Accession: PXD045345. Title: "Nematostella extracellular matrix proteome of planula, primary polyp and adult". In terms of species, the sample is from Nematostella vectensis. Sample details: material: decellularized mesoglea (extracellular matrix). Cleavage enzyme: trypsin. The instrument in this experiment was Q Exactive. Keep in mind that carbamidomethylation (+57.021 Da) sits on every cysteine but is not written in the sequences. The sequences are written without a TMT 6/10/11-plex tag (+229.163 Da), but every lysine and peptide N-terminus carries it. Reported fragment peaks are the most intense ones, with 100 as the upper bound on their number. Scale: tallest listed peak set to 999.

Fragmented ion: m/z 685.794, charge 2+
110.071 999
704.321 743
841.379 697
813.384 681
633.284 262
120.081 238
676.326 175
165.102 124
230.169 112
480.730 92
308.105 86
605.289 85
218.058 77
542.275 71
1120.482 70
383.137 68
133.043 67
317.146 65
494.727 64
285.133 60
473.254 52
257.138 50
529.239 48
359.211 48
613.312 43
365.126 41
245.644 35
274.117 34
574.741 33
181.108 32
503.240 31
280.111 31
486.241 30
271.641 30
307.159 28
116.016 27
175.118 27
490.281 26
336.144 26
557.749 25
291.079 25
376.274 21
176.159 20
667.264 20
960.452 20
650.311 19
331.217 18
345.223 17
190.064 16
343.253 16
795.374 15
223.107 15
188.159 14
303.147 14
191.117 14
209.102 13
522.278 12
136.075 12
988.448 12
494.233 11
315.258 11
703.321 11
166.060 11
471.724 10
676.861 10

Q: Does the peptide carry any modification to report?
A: No modification to report.

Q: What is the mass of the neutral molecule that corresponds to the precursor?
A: 1369.573 Da, obtained as 2 × (m/z − 1.00728).

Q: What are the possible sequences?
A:
  ENCAHFCGF	99%

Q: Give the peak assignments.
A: 110.07 immonium H, 120.08 immonium F, 133.04 immonium C(cam), 181.11 AH-CO internal, 190.06 CG-CO internal, 209.10 AH internal, 218.06 CG internal, 223.11 y2, 230.17 intact tag, 257.14 HF-CO internal, 280.11 FC-CO internal, 285.13 HF internal, 308.11 FC internal, 331.22 a1, 359.21 b1, 365.13 y3-H2O, 383.14 y3, 473.25 b2, 494.73 b6++, 574.74 b7++, 605.29 a3, 633.28 b3, 667.26 y5, 676.33 a4, 704.32 b4, 813.38 a5, 841.38 b5, 960.45 a6, 988.45 b6

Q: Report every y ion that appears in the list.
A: y2, y3 and y5.

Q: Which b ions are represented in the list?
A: b1, b2, b3, b4, b5, b6 and b7.

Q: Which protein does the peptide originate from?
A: Protein Class8-like (P0DQR8), residues 69 to 77.

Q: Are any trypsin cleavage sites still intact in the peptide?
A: There are none.